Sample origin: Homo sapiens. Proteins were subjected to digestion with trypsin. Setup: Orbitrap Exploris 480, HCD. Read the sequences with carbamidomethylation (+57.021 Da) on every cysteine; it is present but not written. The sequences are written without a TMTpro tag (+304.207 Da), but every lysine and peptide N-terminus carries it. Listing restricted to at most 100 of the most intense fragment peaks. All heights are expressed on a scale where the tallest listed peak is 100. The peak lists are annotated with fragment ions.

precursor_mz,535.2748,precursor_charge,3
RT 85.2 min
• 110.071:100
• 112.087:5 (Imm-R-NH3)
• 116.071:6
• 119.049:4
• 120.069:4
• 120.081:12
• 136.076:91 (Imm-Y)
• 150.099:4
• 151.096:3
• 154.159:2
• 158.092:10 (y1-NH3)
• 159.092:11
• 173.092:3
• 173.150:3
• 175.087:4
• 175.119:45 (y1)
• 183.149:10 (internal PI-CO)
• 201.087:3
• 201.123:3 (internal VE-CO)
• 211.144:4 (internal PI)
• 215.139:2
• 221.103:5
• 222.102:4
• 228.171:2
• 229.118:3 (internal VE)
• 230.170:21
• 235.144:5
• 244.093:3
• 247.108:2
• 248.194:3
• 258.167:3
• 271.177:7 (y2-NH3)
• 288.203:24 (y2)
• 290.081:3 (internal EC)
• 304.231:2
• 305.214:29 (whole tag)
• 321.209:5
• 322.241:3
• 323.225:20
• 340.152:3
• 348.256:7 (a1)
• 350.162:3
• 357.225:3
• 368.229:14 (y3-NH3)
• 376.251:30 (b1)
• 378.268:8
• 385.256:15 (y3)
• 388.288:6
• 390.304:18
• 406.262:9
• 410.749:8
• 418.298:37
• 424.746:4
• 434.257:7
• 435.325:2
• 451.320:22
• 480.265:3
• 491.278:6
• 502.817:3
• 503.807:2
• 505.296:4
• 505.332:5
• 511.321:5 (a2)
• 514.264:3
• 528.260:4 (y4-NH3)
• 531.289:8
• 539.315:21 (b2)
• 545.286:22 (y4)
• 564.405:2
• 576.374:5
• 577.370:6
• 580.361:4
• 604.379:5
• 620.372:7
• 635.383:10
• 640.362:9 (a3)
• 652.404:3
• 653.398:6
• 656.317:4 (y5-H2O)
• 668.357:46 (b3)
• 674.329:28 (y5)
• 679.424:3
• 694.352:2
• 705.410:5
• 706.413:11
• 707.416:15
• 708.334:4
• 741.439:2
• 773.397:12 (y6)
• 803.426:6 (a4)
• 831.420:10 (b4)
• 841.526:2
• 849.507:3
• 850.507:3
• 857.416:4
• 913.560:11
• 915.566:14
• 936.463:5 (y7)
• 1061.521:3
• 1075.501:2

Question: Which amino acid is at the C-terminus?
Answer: Arginine (R).

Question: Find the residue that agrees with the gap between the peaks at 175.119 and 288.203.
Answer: The residue matching the gap of 113.084 is leucine or isoleucine (L/I), residue mass 113.084.

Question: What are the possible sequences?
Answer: AYEYVECPIR
P(correct): 99%
Could also be: n/a

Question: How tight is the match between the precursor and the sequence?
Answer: The theoretical value, m/z 535.2752, yields a relative error of -0.7 ppm.